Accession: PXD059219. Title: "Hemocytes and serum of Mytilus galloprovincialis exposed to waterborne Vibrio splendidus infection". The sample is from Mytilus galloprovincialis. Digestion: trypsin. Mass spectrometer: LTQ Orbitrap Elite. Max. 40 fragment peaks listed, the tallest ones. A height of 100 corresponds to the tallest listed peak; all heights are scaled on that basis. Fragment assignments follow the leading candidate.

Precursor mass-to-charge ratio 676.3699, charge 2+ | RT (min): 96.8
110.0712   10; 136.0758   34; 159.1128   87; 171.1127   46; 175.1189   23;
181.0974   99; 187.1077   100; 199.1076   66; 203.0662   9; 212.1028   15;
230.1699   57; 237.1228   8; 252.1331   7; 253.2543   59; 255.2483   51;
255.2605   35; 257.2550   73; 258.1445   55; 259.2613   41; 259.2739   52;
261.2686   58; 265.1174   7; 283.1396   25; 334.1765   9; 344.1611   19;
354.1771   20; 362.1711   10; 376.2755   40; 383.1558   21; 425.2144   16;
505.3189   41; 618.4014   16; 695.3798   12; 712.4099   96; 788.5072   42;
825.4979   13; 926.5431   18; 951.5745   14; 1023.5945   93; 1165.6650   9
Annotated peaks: 376.2755 y1, 505.3189 y2, 618.4014 y3, 788.5072 y5, 951.5745 y6, 203.0662 b2, 383.1558 b4-H2O, 136.0758 imm(Y), 230.1699 intact tag
Top hit: SDPTYIGIEK[TMT6plex] (highly likely)
Modified residues: a TMT 6/10/11-plex tag on K10; Chemical formula: C58[13C]4H99N12[15N]O20; Calculated mass: 1350.7234 Da; Bonds covered: 6 of 9; Organism: Mytilus galloprovincialis; Precursor neutral mass: 1350.725 Da; Stretches of unproven order: S1-D2, P3-T4, I6-G7